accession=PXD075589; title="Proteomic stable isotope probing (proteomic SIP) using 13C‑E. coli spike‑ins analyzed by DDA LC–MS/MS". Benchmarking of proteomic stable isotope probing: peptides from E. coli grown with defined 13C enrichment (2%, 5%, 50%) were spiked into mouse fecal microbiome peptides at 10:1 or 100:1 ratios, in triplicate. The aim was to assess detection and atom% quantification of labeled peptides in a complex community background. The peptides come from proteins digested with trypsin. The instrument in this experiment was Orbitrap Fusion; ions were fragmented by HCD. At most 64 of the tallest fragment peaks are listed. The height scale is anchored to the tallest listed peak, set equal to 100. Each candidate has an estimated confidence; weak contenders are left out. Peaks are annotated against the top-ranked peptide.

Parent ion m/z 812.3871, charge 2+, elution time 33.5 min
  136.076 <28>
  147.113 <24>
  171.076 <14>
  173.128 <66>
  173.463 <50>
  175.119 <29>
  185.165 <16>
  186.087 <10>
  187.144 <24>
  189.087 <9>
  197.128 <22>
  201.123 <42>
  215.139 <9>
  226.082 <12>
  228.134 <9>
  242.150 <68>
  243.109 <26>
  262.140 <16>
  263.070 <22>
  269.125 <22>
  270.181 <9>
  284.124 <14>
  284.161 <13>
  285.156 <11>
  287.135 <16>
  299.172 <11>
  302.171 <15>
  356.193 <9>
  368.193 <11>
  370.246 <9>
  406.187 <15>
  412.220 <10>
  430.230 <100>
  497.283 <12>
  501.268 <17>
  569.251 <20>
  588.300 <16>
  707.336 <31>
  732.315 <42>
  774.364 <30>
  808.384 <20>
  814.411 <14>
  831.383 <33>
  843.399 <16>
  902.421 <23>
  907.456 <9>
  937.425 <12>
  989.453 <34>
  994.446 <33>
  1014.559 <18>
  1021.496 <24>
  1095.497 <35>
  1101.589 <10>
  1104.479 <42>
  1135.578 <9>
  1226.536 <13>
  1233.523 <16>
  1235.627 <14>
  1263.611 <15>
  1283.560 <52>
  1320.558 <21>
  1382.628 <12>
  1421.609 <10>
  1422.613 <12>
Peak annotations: imm(Y) 136.076 | y1 147.113 | b3 242.150 | y2 262.140 | IVG internal 270.181 | PAD internal 284.124 | y4-H2O 412.220 | y4 430.230 | y5 501.268 | y6 588.300 | y8 774.364 | y9 937.425 | y10 994.446 | y11 1095.497 | y12 1226.536 | y13 1283.560 | y14 1382.628
Sequence: GAIVGMTGYGESAPADK (99%)
PTMs: none; Formula: C69H110N18O25S; Calculated monoisotopic mass: 1622.7610 Da; Explained intensity: 34%; Bonds covered: 12 of 16; Precursor neutral mass: 1622.760 Da; Order taken from the database: G1-I3, G10-E11, P14-A15